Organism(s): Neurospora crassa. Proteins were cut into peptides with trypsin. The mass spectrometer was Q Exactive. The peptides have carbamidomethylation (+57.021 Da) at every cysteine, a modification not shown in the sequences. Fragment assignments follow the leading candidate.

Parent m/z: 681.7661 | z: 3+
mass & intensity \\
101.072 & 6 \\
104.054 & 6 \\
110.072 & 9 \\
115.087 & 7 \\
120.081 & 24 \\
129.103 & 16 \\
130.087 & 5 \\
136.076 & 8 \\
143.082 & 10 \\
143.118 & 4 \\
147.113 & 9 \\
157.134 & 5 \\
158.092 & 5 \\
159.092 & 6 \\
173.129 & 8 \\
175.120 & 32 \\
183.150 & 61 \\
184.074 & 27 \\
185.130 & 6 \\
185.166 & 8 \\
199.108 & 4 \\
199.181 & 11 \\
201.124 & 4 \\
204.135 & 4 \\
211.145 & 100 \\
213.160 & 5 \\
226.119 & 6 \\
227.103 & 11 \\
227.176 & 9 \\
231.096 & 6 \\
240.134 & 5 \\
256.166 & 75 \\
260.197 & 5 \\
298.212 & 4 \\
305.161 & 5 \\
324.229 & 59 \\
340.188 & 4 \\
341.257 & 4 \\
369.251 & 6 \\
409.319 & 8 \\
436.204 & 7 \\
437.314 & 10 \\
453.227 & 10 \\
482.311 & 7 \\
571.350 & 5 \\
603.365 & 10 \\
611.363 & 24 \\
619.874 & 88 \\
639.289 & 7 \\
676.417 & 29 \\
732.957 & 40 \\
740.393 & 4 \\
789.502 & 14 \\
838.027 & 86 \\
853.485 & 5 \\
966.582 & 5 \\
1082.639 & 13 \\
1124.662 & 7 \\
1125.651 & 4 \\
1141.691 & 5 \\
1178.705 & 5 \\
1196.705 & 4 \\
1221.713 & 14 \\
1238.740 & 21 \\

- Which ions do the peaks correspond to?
  y1 (175.120); y5 (603.365); y10 (1141.691); y10²⁺ (571.350); y11 (1238.740); y11²⁺ (619.874); y12²⁺ (676.417); y13²⁺ (732.957); y14²⁺ (789.502); y15²⁺ (838.027); b2 (143.082); b3 (256.166); b4 (369.251); y1-NH3 (158.092); y2-NH3 (305.161); y10-NH3 (1124.662); y11-NH3 (1221.713); y11-NH3²⁺ (611.363); a2 (115.087); a4 (341.257); AI-CO internal (157.134); LP-CO internal (183.150); AI internal (185.130); IL-CO internal (199.181); LP internal (211.145); IL internal (227.176); AIL internal (298.212); ILP internal (324.229); ILPI internal (437.314); imm F (120.081)

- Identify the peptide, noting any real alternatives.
  AAILPIILPPATLRPLAFR
Assignment confidence: high, 99%

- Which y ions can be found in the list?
  y1, y5, y10, y11, y12, y13, y14 and y15.

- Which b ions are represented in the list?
  b2, b3 and b4.

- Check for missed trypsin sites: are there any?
  None.

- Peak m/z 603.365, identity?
  The m/z 603.365 peak is y5, meaning the last 5 residues (PLAFR), charge 1+.